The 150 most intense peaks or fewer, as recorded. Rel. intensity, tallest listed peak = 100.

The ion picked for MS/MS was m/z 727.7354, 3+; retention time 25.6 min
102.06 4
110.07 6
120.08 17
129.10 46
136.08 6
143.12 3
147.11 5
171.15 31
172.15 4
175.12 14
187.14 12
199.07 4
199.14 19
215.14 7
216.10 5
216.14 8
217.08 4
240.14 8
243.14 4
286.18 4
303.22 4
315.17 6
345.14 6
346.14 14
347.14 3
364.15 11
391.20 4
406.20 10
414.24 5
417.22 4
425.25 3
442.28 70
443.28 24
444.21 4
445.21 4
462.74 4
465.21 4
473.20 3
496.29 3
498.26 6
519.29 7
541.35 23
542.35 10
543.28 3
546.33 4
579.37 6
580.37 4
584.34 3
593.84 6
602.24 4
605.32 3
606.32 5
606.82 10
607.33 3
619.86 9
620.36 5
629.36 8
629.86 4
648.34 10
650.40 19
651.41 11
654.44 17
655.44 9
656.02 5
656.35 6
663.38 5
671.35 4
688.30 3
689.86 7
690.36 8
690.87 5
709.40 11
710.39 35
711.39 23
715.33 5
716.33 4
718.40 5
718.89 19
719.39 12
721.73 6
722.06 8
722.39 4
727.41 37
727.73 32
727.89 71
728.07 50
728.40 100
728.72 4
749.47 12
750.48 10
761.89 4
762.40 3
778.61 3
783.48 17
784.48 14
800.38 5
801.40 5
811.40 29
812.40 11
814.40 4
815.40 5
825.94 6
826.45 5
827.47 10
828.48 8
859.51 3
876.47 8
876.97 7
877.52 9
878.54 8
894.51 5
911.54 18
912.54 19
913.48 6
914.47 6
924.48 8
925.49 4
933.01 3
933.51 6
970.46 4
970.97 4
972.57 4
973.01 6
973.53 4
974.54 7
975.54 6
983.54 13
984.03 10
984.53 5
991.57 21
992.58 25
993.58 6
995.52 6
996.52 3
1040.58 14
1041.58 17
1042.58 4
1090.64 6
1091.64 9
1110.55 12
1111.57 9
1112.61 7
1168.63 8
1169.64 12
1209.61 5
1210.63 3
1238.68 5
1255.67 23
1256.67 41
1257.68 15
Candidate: SKTLTKAEIVDAIYEKTDR
Reliability: near certain, 99%
Could also be: n/a
Modifications: none | Chemical formula: C95H161N25O33 | Theoretical neutral mass: 2180.1689 Da | Error: +7.1 ppm | Explained intensity: 28% | Backbone bonds with an ion: 14 of 18 | Protein match: Integration host factor subunit alpha (hup-1, Q72F19) | Residues the ladder does not order: S1-K2, A7-I9, T17-D18
Fragment matches:
102.06 → immonium E
136.08 → immonium Y
175.12 → y1
216.14 → b2
391.20 → y3
406.20 → y6(2+)
462.74 → y7(2+)
498.26 → y8(2+)
519.29 → y4
593.84 → b11(2+)
605.32 → y10(2+)
629.36 → b12(2+)
629.86 → b12(2+)+i
648.34 → y5
656.02 → y17(3+)
721.73 → prec-H2O(3+)
722.06 → prec-NH3(3+)
722.39 → prec-NH3(3+)+i
727.73 → prec(3+)
728.07 → prec(3+)+i
728.40 → prec(3+)+2i
761.89 → y13(2+)
762.40 → y13(2+)+i
811.40 → y6
812.40 → y6+i
825.94 → y14(2+)
876.47 → y15(2+)
876.97 → y15(2+)+i
924.48 → y7
925.49 → y7+i
933.01 → y16(2+)
933.51 → y16(2+)+i
983.54 → y17(2+)
984.03 → y17(2+)+i
984.53 → y17(2+)+2i
995.52 → y8
996.52 → y8+i
1110.55 → y9
1169.64 → b11-NH3
1209.61 → y10
Likely interfering peptide: VVSGAEQEIVPGIR, charge 2, m/z 727.41; its peaks: b2 199.14, b3 286.18, b5 414.24, y4 442.28, y5 541.35, y6 654.44, y7 783.48, b8 800.38, y8 911.54, y9 1040.58, y11 1168.63, y12 1255.67

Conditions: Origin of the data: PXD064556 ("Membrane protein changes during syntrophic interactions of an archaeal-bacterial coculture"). The study's record names Nitratidesulfovibrio vulgaris str. Hildenborough and Methanococcus maripaludis S2. Experimental condition: material: whole cells; medium: CCMA medium, anaerobic, 37 °C; time: stationary phase. The proteins underwent trypsin digestion. How were the spectra acquired? On Orbitrap Exploris 480, using HCD.